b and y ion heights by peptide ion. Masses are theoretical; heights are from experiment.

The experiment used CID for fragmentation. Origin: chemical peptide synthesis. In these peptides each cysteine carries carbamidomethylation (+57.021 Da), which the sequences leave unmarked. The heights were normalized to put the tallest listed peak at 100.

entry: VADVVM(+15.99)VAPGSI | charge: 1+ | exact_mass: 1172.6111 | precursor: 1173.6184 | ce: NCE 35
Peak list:
373.21/2.0 (y4)
444.25/2.0 (y5)
484.28/1.0 (b5)
631.31/14.0 (b6)
690.35/4.0 (y7)
730.38/29.0 (b7)
789.42/2.0 (y8)
801.42/100.0 (b8)
898.47/2.0 (b9)
955.49/6.0 (b10)
1042.52/22.0 (b11)
//

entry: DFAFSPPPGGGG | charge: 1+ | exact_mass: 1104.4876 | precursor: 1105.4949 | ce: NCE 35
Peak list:
344.16/4.0 (y5)
441.21/17.0 (y6)
538.26/100.0 (y7)
625.29/11.0 (y8)
665.29/1.0 (b6)
762.35/1.0 (b7)
772.36/3.0 (y9)
843.40/3.0 (y10)
916.42/3.0 (b9)
973.44/6.0 (b10)
990.47/1.0 (y11)
1030.46/5.0 (b11)
//

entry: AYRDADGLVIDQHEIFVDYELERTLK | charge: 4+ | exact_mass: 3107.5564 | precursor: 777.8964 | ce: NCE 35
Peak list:
253.62/1.0 (b4^2)
259.18/4.0 (y4^2)
260.20/1.0 (y2)
346.65/2.0 (b6^2)
351.20/2.0 (y8^3)
361.24/3.0 (y3)
375.16/2.0 (b7^2)
380.24/3.0 (y6^2)
389.54/1.0 (y9^3)
391.21/4.0 (b3)
422.56/2.0 (y10^3)
431.71/2.0 (b8^2)
444.76/2.0 (y7^2)
481.24/8.0 (b9^2)
485.57/1.0 (b13^3)
506.24/5.0 (b4)
509.28/4.0 (y12^3)
517.35/12.0 (y4)
526.29/44.0 (y8^2)
528.59/3.0 (b14^3)
537.78/4.0 (b10^2)
552.29/3.0 (y13^3)
566.28/5.0 (b15^3)
577.27/6.0 (b5)
583.81/7.0 (y9^2)
595.30/4.0 (b11^2)
597.98/17.0 (y14^3)
615.30/4.0 (b16^3)
633.34/7.0 (y10^2)
640.67/16.0 (y15^3)
646.39/14.0 (y5)
648.33/8.0 (b17^3)
659.33/7.0 (b12^2)
679.01/29.0 (y16^3)
686.67/8.0 (b18^3)
692.30/46.0 (b6)
706.87/15.0 (y11^2)
716.70/41.0 (y17^3)
727.85/19.0 (b13^2)
741.02/23.0 (b19^3)
749.32/31.0 (b7)
759.47/47.0 (y6)
763.42/50.0 (y12^2)
784.04/4.0 (b20^3)
787.42/3.0 (y19^3)
792.38/26.0 (b14^2)
806.43/23.0 (y20^3)
821.73/5.0 (b21^3)
827.94/20.0 (y13^2)
844.77/8.0 (y21^3)
848.92/24.0 (b15^2)
862.41/54.0 (b8)
864.75/10.0 (b22^3)
868.45/9.0 (y22^3)
888.51/17.0 (y7)
896.47/30.0 (y14^2)
906.79/12.0 (y23^3)
916.78/11.0 (b23^3)
922.45/32.0 (b16^2)
950.46/31.0 (b24^3)
958.83/8.0 (y24^3)
960.50/32.0 (y15^2)
961.47/66.0 (b9)
971.99/18.0 (b17^2)
988.16/24.0 (b25^3)
1013.18/3.0 (y25^3)
1018.01/100.0 (y16^2)
1029.50/66.0 (b18^2)
1051.58/19.0 (y8)
1074.56/100.0 (b10)
1111.03/10.0 (b19^2)
1124.09/18.0 (y18^2)
1166.61/7.0 (y9)
1175.55/17.0 (b20^2)
1189.58/32.0 (b11)
1266.65/2.0 (y21^2)
1296.62/6.0 (b22^2)
1317.64/6.0 (b12)
1412.74/4.0 (y11)
1425.19/2.0 (b24^2)
1525.83/2.0 (y12)
//

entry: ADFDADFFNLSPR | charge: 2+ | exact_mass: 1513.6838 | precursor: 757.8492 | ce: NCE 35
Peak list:
272.17/35.0 (y2)
334.14/5.0 (b3)
359.20/100.0 (y3)
449.17/12.0 (b4)
472.29/21.0 (y4)
498.25/3.0 (y8^2)
520.20/18.0 (b5)
533.77/1.0 (y9^2)
586.33/55.0 (y5)
591.28/2.0 (y10^2)
635.23/26.0 (b6)
664.82/20.0 (y11^2)
722.33/5.0 (y12^2)
733.40/56.0 (y6)
782.30/28.0 (b7)
880.47/51.0 (y7)
929.37/32.0 (b8)
995.49/58.0 (y8)
1043.41/13.0 (b9)
1066.53/25.0 (y9)
1156.49/89.0 (b10)
1181.56/14.0 (y10)
1243.53/44.0 (b11)
1328.63/1.0 (y11)
//

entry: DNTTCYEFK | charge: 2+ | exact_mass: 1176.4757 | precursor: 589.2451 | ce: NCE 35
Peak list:
230.08/32.0 (b2)
293.65/2.0 (y4^2)
294.18/40.0 (y2)
331.12/21.0 (b3)
423.22/18.0 (y3)
424.19/6.0 (y6^2)
432.17/6.0 (b4)
474.71/15.0 (y7^2)
531.73/10.0 (y8^2)
746.32/71.0 (y5)
755.27/6.0 (b6)
847.37/100.0 (y6)
884.31/14.0 (b7)
948.41/84.0 (y7)
1031.38/12.0 (b8)
//

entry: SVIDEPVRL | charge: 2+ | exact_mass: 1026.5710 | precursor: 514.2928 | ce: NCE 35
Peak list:
187.11/35.0 (b2)
288.20/15.0 (y2)
300.19/19.0 (b3)
387.27/2.0 (y3)
415.22/13.0 (b4)
421.24/100.0 (y7^2)
448.75/33.0 (b8^2)
470.78/4.0 (y8^2)
484.32/61.0 (y4)
544.26/25.0 (b5)
613.37/29.0 (y5)
641.31/2.0 (b6)
728.39/72.0 (y6)
740.38/8.0 (b7)
841.48/98.0 (y7)
896.48/5.0 (b8)
//

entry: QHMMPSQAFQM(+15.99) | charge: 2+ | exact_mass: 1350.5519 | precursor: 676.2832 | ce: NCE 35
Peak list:
266.12/4.9 (b2)
294.11/32.1 (y2)
313.13/3.7 (b5^2)
397.17/14.8 (b3)
441.18/34.6 (y3)
456.20/6.2 (b8^2)
512.22/37.0 (y4)
528.21/42.0 (b4)
529.73/19.8 (b9^2)
593.76/50.6 (b10^2)
612.25/42.0 (y10^2)
625.26/6.2 (b5)
640.28/17.3 (y5)
712.29/7.4 (b6)
727.31/4.9 (y6)
824.36/100.0 (y7)
840.35/29.6 (b7)
911.39/45.7 (b8)
955.40/8.6 (y8)
1058.45/48.1 (b9)
1086.44/6.2 (y9)
1186.51/34.6 (b10)
//

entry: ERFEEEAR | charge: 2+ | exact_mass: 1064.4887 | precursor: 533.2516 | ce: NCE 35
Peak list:
175.12/7.0 (y1)
246.16/27.0 (y2)
286.15/5.0 (b2)
375.20/16.0 (y3)
390.68/1.0 (y6^2)
433.22/2.0 (b3)
468.73/100.0 (y7^2)
504.24/18.0 (y4)
562.26/11.0 (b4)
633.28/8.0 (y5)
691.30/20.0 (b5)
780.35/25.0 (y6)
820.35/31.0 (b6)
891.38/13.0 (b7)
//

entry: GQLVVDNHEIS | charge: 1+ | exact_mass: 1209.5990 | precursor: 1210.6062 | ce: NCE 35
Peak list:
485.24/2.0 (y4)
599.28/4.0 (y5)
714.31/5.0 (y6)
813.37/6.0 (y7)
863.44/16.0 (b8)
912.44/3.0 (y8)
992.48/55.0 (b9)
1025.53/4.0 (y9)
1105.56/100.0 (b10)
//

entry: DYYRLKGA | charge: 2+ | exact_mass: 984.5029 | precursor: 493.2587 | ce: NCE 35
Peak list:
147.08/3.0 (y2)
275.17/4.0 (y3)
279.10/11.0 (b2)
354.21/13.0 (y6^2)
388.26/4.0 (y4)
420.22/5.0 (b6^2)
435.75/100.0 (y7^2)
442.16/4.0 (b3)
448.73/28.0 (b7^2)
544.36/11.0 (y5)
598.26/12.0 (b4)
707.42/44.0 (y6)
711.35/21.0 (b5)
839.44/28.0 (b6)
//

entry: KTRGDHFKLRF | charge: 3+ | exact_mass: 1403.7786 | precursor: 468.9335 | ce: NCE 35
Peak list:
166.09/7.0 (y1)
279.65/3.5 (b5^2)
322.19/7.0 (y2)
348.18/12.3 (b6^2)
355.72/19.3 (y5^2)
386.25/19.3 (b3)
421.72/24.6 (b7^2)
424.25/100.0 (y6^2)
435.27/15.8 (y3)
443.27/8.8 (b4)
485.76/3.5 (b8^2)
542.31/1.8 (b9^2)
558.30/38.6 (b5)
563.37/28.1 (y4)
588.33/1.8 (y9^2)
620.36/12.3 (b10^2)
638.85/14.0 (y10^2)
695.36/8.8 (b6)
710.43/10.5 (y5)
847.49/5.3 (y6)
//